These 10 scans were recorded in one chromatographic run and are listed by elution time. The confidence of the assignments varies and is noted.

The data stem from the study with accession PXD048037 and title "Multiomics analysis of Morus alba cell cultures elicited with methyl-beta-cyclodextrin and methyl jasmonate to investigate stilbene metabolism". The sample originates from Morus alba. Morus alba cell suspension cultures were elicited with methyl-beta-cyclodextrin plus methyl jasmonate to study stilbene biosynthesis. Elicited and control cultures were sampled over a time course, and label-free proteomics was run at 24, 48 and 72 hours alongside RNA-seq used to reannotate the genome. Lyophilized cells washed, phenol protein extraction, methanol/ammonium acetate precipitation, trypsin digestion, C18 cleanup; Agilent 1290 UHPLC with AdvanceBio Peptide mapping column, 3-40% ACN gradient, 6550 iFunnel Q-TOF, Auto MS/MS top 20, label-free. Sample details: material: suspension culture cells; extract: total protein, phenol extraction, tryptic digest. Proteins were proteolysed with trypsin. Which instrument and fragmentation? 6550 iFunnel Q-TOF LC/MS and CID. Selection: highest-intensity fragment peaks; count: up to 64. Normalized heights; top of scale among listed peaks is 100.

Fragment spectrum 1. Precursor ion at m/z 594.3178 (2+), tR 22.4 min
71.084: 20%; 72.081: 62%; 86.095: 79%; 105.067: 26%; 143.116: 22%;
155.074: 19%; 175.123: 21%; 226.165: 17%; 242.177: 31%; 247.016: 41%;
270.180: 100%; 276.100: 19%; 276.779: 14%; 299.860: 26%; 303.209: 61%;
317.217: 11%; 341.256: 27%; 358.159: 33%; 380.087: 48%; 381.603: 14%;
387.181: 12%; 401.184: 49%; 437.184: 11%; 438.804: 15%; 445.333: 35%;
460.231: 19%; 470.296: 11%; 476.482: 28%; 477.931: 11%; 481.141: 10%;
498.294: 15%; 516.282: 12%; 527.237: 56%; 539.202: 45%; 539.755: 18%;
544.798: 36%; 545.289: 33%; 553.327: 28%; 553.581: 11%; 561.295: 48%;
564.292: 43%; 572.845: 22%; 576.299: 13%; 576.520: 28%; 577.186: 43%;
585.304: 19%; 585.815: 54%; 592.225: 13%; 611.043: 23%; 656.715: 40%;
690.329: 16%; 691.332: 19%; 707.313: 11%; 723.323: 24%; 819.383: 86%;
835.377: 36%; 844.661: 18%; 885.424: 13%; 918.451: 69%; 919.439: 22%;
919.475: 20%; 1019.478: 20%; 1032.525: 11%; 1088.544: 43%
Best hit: VGIVEEEEKR (0.99)
PTMs: none; Calculated monoisotopic mass: 1186.6194 Da; Precursor error: +1.4 ppm; Explained intensity: 41%; Backbone bonds with an ion: 7 of 9; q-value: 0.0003; Precursor neutral mass: 1186.621 Da; Order taken from the database: K9-R10
Labelled peaks: 72.08: immonium V, 86.10: immonium L/I, 270.18: b3, 303.21: y2, 358.16: internal-VEE, 401.18: y6-H2O^2, 470.30: a5, 498.29: b5, 516.28: y8^2, 561.30: y4, 585.30: precursor-H2O^2, 585.82: precursor-NH3^2, 690.33: y5, 819.38: y6, 885.42: b8, 918.45: y7, 1088.54: y9

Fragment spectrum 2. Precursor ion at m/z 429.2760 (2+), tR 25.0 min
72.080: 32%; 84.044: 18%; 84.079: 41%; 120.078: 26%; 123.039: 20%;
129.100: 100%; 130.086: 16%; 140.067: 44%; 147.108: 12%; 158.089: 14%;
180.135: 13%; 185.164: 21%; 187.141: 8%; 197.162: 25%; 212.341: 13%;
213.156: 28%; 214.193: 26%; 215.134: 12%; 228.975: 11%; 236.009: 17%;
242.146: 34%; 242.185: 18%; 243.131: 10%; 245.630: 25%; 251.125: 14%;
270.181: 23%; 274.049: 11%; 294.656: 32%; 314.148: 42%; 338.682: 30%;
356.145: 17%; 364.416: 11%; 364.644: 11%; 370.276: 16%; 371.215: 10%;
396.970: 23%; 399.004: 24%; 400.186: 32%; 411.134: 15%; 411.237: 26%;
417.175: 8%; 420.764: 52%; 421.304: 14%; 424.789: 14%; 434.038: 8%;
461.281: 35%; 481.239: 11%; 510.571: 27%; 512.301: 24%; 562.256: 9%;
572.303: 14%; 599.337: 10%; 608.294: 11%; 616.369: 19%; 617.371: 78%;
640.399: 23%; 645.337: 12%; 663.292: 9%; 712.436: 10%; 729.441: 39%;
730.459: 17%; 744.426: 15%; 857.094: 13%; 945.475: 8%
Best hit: KIGVLEAK (0.90)
PTMs: none; Calculated monoisotopic mass: 856.5382 Da; Precursor error: -0.9 ppm; Explained intensity: 22%; Backbone bonds with an ion: 3 of 7; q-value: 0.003; Precursor neutral mass: 856.537 Da; Order taken from the database: G3-E6, A7-K8
Labelled peaks: 72.08: immonium V, 84.04: immonium E-H2O, 84.08: immonium K-NH3, 130.09: y1-NH3, 214.19: a2, 242.19: b2, 420.76: precursor-NH3^2, 599.34: y6-NH3, 616.37: y6, 640.40: b6, 712.44: y7-NH3, 729.44: y7

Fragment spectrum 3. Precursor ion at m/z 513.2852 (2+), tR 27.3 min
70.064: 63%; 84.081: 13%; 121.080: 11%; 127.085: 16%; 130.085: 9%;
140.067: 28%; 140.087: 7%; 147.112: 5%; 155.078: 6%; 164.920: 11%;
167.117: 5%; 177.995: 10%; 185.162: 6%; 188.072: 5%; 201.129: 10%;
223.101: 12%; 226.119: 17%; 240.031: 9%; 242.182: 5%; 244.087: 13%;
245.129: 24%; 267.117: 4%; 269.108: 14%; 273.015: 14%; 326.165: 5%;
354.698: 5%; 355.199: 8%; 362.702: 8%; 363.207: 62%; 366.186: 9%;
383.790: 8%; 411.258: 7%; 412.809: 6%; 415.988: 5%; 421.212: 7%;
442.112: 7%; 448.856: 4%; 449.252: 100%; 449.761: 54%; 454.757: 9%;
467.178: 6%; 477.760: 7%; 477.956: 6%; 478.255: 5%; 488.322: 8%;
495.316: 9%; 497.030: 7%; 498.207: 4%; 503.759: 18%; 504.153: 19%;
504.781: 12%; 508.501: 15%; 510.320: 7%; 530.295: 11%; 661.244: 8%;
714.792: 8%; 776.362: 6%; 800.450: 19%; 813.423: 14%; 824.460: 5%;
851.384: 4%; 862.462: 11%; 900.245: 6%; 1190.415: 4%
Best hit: AGPPVDQTIK (0.90)
PTMs: none; Calculated monoisotopic mass: 1024.5553 Da; Precursor error: +0.5 ppm; Explained intensity: 29%; Backbone bonds with an ion: 4 of 9; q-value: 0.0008; Precursor neutral mass: 1024.556 Da; Order taken from the database: P4-I9
Labelled peaks: 70.06: immonium P, 84.08: immonium K-NH3, 130.09: y1-NH3, 147.11: y1, 226.12: b3, 449.25: y8^2, 477.76: y9^2, 504.78: precursor-NH3^2, 800.45: y7

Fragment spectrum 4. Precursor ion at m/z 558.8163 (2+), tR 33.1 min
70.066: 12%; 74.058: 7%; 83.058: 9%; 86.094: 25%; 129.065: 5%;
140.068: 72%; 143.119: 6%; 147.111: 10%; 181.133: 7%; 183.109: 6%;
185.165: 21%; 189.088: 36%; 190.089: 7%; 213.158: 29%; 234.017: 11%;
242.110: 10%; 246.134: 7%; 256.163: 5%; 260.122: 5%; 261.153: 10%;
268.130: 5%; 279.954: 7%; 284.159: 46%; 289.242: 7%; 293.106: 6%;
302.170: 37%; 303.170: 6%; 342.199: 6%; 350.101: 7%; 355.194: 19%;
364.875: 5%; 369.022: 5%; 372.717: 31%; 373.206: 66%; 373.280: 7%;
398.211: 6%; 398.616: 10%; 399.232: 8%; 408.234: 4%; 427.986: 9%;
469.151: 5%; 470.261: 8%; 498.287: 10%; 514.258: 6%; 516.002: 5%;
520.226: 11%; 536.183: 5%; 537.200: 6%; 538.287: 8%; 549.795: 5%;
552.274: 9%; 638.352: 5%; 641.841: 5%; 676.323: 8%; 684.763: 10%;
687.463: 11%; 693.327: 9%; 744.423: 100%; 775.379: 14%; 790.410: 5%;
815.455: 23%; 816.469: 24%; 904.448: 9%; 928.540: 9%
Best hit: TSLAPGSGVVTK (0.90)
PTMs: none; Calculated monoisotopic mass: 1115.6186 Da; Precursor error: -0.5 ppm; Explained intensity: 48%; Backbone bonds with an ion: 5 of 11; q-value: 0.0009; Precursor neutral mass: 1115.618 Da; Order taken from the database: T1-S2, G6-T11
Labelled peaks: 70.07: immonium P, 86.09: immonium L/I, 147.11: y1, 189.09: b2, 256.16: internal-GVV, 284.16: b3-H2O, 302.17: b3, 355.19: b4-H2O, 372.72: y8^2, 373.21: b4, 399.23: y9-H2O^2, 408.23: y9^2, 470.26: b5, 744.42: y8, 815.46: y9, 928.54: y10

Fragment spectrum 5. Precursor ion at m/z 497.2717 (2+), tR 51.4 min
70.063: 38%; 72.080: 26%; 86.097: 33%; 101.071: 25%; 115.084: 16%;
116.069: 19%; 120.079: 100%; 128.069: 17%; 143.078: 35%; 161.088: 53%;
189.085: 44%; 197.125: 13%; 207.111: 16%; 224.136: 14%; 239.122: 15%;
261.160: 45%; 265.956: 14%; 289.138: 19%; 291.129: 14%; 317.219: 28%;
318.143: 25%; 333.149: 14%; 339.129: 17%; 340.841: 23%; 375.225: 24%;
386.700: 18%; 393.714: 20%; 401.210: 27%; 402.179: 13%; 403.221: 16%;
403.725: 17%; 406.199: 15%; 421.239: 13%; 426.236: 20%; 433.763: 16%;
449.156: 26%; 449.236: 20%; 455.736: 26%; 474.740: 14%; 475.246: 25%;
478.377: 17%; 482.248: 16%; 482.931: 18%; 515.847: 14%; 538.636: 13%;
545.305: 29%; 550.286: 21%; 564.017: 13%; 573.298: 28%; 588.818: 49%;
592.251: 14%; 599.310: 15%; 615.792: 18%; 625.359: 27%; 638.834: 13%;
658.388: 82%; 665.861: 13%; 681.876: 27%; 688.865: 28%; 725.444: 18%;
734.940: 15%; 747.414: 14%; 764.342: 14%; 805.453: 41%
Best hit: STFLELQR (0.90)
PTMs: none; Calculated monoisotopic mass: 992.5291 Da; Precursor error: -0.2 ppm; Explained intensity: 26%; Backbone bonds with an ion: 3 of 7; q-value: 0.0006; Precursor neutral mass: 992.529 Da; Order taken from the database: S1-T2, E5-R8
Labelled peaks: 86.10: immonium L/I, 101.07: immonium Q, 120.08: immonium F, 189.09: b2, 318.14: b3-H2O, 449.24: b4, 545.31: y4, 658.39: y5, 805.45: y6

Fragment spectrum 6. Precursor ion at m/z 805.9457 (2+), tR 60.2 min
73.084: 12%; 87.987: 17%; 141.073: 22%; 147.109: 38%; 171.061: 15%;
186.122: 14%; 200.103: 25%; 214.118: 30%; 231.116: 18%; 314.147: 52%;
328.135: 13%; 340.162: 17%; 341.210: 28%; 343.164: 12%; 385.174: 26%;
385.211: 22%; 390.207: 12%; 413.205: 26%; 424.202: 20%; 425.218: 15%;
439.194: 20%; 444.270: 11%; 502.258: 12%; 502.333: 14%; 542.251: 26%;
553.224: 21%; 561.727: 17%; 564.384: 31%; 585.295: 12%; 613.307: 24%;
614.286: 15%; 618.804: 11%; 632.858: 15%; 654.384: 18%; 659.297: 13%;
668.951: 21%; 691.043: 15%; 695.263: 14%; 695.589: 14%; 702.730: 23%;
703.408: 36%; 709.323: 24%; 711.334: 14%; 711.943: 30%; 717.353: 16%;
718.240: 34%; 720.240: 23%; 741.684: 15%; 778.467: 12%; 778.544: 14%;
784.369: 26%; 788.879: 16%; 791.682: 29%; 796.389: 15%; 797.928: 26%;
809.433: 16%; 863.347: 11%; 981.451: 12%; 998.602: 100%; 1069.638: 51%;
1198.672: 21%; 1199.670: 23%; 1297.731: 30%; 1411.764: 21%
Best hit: AQNVEAPVVIVTGASR (0.90)
PTMs: none; Calculated monoisotopic mass: 1609.8788 Da; Precursor error: -1.2 ppm; Explained intensity: 28%; Backbone bonds with an ion: 7 of 15; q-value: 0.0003; Precursor neutral mass: 1609.877 Da; Order taken from the database: A1-Q2, P7-V9, I10-T12, G13-R16
Labelled peaks: 200.10: b2, 314.15: b3, 390.21: y4, 542.25: b5, 703.41: y7, 998.60: y10, 1069.64: y11, 1198.67: y12, 1199.67: y12 M+1, 1297.73: y13, 1411.76: y14

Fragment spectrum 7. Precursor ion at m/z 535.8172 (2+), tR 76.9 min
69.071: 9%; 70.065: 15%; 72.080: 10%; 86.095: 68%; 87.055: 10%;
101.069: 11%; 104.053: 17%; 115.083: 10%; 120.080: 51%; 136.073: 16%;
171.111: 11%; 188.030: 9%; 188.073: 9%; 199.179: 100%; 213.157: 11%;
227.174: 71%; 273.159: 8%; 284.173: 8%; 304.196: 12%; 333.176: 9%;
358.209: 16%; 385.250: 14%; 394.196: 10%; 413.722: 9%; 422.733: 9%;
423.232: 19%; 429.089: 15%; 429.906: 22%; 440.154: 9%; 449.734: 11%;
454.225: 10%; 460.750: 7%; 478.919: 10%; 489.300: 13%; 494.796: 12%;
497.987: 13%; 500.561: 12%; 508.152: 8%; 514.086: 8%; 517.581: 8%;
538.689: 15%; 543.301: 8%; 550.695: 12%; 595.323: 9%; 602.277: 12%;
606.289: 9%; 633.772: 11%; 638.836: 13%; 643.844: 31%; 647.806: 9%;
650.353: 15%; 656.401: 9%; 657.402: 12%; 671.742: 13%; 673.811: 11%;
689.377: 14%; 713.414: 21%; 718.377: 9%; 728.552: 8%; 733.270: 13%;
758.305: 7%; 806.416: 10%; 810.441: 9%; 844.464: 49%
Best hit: LLMELLNPK (0.55)
Precursor neutral mass: 1069.620 Da
Labelled peaks: 70.07: immonium P, 86.10: immonium L/I, 87.06: immonium N, 104.05: immonium M, 199.18: a2, 227.17: b2, 358.21: y3, 413.72: y7-H2O^2, 422.73: y7^2, 713.41: b6, 810.44: b7-NH3, 844.46: y7

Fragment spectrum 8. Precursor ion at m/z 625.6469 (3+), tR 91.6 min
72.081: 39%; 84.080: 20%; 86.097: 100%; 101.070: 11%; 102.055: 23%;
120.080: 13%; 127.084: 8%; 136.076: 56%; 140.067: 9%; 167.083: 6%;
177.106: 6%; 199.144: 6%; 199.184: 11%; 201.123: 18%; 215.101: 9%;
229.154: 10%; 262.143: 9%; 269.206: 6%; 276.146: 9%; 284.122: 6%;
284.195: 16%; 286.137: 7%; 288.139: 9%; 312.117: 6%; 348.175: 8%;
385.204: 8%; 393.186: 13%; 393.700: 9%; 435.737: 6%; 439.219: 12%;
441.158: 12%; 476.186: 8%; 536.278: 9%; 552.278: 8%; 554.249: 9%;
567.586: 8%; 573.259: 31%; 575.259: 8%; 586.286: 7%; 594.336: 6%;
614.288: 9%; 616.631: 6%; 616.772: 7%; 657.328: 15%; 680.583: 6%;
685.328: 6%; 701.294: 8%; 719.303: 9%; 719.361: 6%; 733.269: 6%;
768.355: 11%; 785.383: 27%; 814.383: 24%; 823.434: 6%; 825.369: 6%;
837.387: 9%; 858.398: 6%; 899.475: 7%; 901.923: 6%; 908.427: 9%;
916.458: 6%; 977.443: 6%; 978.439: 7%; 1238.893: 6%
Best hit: IIEEAEEYIQAFYEK (0.90)
PTMs: none; Calculated monoisotopic mass: 1873.8986 Da; Precursor error: +10.8 ppm; Explained intensity: 43%; Backbone bonds with an ion: 7 of 14; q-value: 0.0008; Precursor neutral mass: 1873.919 Da; Order taken from the database: I1-E6, Y13-K15
Labelled peaks: 84.08: immonium K-NH3, 86.10: immonium L/I, 101.07: immonium Q, 102.06: immonium E, 120.08: immonium F, 136.08: immonium Y, 199.18: a2, 439.22: y3, 586.29: y4, 657.33: y5, 685.33: b6, 768.36: y6-NH3, 785.38: y6, 814.38: b7, 977.44: b8

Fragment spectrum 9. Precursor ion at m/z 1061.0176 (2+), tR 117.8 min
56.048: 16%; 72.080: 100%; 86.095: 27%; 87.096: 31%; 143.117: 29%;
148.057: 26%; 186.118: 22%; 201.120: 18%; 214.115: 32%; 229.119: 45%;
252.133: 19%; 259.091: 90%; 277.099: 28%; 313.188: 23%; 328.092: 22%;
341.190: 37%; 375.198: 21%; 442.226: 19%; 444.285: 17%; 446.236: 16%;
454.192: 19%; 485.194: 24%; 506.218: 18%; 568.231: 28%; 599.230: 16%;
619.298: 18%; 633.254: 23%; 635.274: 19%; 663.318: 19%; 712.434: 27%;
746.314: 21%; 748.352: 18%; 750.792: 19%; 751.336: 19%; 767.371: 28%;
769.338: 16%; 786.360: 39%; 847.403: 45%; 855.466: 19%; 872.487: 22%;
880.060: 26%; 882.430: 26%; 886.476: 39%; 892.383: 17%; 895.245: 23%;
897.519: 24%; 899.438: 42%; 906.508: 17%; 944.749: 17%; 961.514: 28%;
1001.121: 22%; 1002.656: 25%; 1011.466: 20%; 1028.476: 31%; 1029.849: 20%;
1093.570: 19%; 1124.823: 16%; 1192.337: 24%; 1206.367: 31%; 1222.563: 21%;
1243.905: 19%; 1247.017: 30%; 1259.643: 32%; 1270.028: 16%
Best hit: EDNNLSLIEYELVNVVEE (0.60)
Precursor neutral mass: 2120.021 Da
Labelled peaks: 72.08: immonium V, 86.10: immonium L/I, 148.06: y1, 259.09: y2-H2O, 277.10: y2, 442.23: internal-NVVE, 568.23: b5-H2O, 769.34: b7-NH3, 786.36: b7, 899.44: b8, 1011.47: b9-NH3, 1028.48: b9, 1222.56: y10

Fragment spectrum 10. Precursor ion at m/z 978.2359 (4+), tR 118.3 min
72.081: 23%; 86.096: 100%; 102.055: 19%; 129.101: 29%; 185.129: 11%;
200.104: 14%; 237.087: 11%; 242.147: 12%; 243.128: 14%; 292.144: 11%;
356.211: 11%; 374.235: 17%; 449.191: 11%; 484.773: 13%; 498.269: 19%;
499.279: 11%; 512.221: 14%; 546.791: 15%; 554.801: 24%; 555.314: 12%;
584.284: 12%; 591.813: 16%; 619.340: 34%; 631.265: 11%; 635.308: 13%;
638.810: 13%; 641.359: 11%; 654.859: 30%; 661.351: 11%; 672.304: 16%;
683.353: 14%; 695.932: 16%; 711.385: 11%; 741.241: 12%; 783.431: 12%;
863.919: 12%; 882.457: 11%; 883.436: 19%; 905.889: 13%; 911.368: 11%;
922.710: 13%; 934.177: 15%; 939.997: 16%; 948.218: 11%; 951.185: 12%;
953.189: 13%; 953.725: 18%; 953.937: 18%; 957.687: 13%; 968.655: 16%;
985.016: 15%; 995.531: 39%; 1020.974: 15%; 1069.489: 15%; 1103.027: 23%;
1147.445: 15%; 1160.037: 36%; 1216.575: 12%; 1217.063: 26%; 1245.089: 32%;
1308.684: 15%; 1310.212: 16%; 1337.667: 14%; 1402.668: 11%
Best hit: IGHFVEAQILEAIGIDYVDESEVLTVADEENHINK (0.90)
PTMs: none; Calculated monoisotopic mass: 3908.9320 Da; Precursor error: -4.5 ppm; Explained intensity: 51%; Backbone bonds with an ion: 15 of 34; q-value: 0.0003; Precursor neutral mass: 3908.914 Da; Order taken from the database: I1-E6, A7-Q8, D16-Y17, D19-L24, T25-V26, A27-D28, E29-H32, I33-K35
Labelled peaks: 72.08: immonium V, 86.10: immonium L/I, 102.06: immonium E, 129.10: y1-H2O, 185.13: internal-AI, 200.10: internal-AQ, 374.24: y3, 498.27: b9^2, 554.80: b10^2, 619.34: b11^2, 635.31: y11^2, 654.86: b12^2, 683.35: b6, 711.39: b13^2, 882.46: b8, 883.44: y7, 985.02: b18^2, 995.53: b9, 1020.97: y18^2, 1069.49: y9, 1160.04: y20^2, 1216.58: y21^2, 1245.09: y22^2, 1308.68: b12